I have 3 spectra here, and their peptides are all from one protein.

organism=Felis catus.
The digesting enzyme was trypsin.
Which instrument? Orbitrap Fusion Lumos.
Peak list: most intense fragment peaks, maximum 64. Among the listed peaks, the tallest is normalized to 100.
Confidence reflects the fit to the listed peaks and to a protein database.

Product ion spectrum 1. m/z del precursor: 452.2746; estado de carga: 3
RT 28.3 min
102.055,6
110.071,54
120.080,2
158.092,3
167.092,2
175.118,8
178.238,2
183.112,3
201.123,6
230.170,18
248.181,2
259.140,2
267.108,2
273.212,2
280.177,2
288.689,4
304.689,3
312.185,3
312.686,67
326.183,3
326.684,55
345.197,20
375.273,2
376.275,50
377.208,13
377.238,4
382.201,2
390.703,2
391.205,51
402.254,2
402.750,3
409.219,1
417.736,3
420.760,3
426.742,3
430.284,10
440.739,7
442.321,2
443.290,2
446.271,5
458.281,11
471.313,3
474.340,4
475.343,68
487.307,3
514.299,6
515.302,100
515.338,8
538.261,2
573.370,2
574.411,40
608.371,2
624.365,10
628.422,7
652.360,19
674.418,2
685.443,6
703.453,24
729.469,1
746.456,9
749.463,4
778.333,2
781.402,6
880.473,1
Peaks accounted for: y1 = 376.275; y2 = 475.343; y3 = 574.411; y4 = 703.453; y5(2+) = 420.760; b1 = 345.197; b2 = 458.281; b3 = 515.302; b4 = 652.360; b4(2+) = 326.684; b5 = 781.402; b5(2+) = 391.205; b6 = 880.473; b6(2+) = 440.739; y4-H2O = 685.443; b5-H2O(2+) = 382.201; a2 = 430.284; a3 = 487.307; a4 = 624.365; precursor-H2O(3+) = 446.271; HE internal = 267.108; E immonium = 102.055; H immonium = 110.071; whole tag = 230.170
Proposed peptides:
- [+229.1629]-DIGHEVVK[+229.1629], probability 99%

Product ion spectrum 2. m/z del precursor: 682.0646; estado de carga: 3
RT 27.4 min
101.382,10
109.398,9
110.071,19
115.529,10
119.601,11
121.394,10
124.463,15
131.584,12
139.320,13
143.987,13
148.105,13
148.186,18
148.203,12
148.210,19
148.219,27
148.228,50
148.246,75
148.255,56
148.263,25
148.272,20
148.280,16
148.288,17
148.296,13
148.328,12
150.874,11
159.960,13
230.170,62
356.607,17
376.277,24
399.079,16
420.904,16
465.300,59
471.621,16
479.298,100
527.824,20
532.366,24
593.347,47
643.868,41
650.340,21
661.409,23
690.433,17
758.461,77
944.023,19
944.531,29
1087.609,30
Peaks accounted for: y1 = 376.277; y3 = 532.366; y4 = 661.409; y5 = 758.461; y8 = 1087.609; b4(2+) = 479.298; b5(2+) = 527.824; b6(2+) = 593.347; b7(2+) = 643.868; whole tag = 230.170
Proposed peptides:
- [+229.1629]-QK[+229.1629]NQPMTPEGVK[+229.1629], probability 99%

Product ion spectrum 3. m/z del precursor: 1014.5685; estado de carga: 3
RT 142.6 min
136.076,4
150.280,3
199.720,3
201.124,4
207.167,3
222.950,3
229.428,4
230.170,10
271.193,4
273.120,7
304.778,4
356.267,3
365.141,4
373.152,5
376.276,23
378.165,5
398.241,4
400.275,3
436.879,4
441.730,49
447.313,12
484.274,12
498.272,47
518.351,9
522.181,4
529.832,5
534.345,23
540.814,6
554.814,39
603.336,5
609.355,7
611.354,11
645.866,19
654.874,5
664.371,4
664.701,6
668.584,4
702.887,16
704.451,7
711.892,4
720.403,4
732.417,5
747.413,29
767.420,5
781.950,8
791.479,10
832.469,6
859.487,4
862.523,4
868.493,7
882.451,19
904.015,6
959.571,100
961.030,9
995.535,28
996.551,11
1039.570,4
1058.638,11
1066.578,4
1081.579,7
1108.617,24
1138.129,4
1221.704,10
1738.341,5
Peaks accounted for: y1 = 376.276; y2 = 447.313; y3 = 534.345; y5 = 704.451; y6 = 791.479; y7 = 862.523; y8 = 959.571; y9 = 1058.638; b3 = 609.355; b5 = 767.420; b6 = 882.451; b6(2+) = 441.730; b7 = 995.535; b7(2+) = 498.272; b8 = 1108.617; b8(2+) = 554.814; b9 = 1221.704; b9(2+) = 611.354; b10(2+) = 654.874; b11(2+) = 711.892; b12(2+) = 747.413; b10-H2O(2+) = 645.866; b11-H2O(2+) = 702.887; b18-H2O(2+) = 1081.579; IS internal = 201.124; SNA internal = 273.120; YVD internal = 378.165; Y immonium = 136.076; whole tag = 230.170
Proposed peptides:
- [+229.1629]-IHETGDIIISNAYVDLVPASGISAK[+229.1629], probability 99%

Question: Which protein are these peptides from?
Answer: Hydroxysteroid 17-beta dehydrogenase 4 (HSD17B4, A0ABI7YI61).

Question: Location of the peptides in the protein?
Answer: QKNQPMTPEGVK (288-299), IHETGDIIISNAYVDLVPASGISAK (619-643), DIGHEVVK (666-673).

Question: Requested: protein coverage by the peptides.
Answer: 45 of 765 residues covered (6%).